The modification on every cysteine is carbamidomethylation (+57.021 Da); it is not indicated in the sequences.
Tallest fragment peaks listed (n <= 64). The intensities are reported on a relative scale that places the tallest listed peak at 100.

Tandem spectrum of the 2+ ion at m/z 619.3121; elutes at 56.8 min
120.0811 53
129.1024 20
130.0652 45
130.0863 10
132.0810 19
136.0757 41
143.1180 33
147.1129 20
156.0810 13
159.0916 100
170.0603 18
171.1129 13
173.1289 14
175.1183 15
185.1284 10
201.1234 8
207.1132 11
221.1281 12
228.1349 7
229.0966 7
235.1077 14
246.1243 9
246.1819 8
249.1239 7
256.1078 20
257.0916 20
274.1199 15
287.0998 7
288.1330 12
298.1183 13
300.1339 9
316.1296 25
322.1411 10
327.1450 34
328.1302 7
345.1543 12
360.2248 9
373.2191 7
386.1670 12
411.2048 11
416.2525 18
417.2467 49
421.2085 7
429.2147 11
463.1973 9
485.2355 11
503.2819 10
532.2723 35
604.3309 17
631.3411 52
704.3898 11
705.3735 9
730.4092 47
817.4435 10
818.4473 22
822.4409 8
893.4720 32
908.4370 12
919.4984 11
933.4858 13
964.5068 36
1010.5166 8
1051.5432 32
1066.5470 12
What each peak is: y1 at 147.11; y2 at 246.18; y3 at 360.22; y4 at 417.25; y5 at 532.27; y6 at 631.34; y7 at 730.41; y8 at 893.47; y9 at 964.51; y10 at 1051.54; b2 at 274.12; b3 at 345.15; y1-H2O at 129.10; y1-NH3 at 130.09; b2-H2O at 256.11; b3-H2O at 327.15; a2 at 246.12; AY-CO internal at 207.11; AY internal at 235.11; DGN internal at 287.10; SAY internal at 322.14; VDGN internal at 386.17; SAYV internal at 421.21; Imm-Y at 136.08; Imm-W at 159.09
Sequence: WSAYVVDGNVK
Reliability: 99%
Other possibilities: none in contention
Molecular formula: C57H84N14O17 | Monoisotopic mass: 1236.6139 Da | Error: -3.4 ppm | Explained intensity: 53% | Bonds covered: 10 of 10 | Species: Solanum lycopersicum | Residues whose order the peaks leave open: none
Likely interfering peptide: GIFTNVTSPTAK/2 at m/z 618.34, with b2 at 171.11; y4 at 416.25; y5 at 503.28; y6 at 604.33; y8 at 817.44

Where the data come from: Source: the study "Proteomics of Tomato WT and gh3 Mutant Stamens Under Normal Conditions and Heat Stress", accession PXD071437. Biological source: Solanum lycopersicum. Digestion of the proteins employed trypsin. For these measurements the instrument was Q Exactive.